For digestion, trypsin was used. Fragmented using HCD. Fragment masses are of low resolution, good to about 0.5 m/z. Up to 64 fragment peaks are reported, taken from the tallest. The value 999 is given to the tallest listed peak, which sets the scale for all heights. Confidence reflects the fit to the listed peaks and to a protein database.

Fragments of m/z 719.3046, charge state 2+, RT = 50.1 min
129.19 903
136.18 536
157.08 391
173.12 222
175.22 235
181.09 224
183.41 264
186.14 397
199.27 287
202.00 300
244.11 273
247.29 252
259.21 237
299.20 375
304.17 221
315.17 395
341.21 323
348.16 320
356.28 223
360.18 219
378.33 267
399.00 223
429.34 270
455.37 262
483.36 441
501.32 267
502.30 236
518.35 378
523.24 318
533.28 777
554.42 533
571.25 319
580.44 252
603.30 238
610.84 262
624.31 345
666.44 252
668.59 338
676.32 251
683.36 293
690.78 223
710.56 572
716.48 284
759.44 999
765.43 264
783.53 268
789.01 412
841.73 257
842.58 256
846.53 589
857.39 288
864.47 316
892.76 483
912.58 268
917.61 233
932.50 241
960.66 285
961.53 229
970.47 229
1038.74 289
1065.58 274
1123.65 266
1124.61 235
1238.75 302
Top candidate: QADYNSPEGWDR
Chance of being right: 0.99
Next best: none in contention
Mods: none
Mass error: -0.7 ppm
Matched intensity: 23%
Backbone bonds with an ion: 6 of 11
Source protein: NAD(P)-binding domain-containing protein (DR_0011, Q9RYD9)
Position in protein: 58-69
Residues whose order the peaks leave open: Q1-A2, Y4-N5, P7-E8, G9-D11
Annotated peaks: {"imm Y": 136.18, "y1": 175.22, "b3": 315.17, "y4": 533.28, "parent-H2O++": 710.56, "y6": 759.44, "y7": 846.53, "y9": 1123.65, "y9 iso1": 1124.61, "y10": 1238.75}